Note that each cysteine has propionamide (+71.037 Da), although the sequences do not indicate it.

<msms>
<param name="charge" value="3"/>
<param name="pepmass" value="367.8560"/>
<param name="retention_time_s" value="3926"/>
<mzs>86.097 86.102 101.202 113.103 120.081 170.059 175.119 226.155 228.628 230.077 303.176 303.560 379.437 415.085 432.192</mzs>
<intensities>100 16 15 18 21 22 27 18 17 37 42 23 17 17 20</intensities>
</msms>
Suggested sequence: DNLLDDLQR
Certainty: 0.90
PTMs: none; Theoretical neutral mass: 1100.5462 Da; Explained intensity: 50%; Stretches of unproven order: D1-N2, L3-L7
Annotation: y1 (175.119); y2 (303.176); b2 (230.077); imm(L/I) (86.097)

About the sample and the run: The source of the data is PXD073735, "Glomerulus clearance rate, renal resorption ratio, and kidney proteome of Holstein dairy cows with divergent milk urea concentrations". The sample comes from Bos taurus. Experimental condition: strain: German Holstein; material: kidney cortex and medulla; medium: total mixed ration, 15% crude protein. For digestion, trypsin was used. Acquired on Q Exactive HF.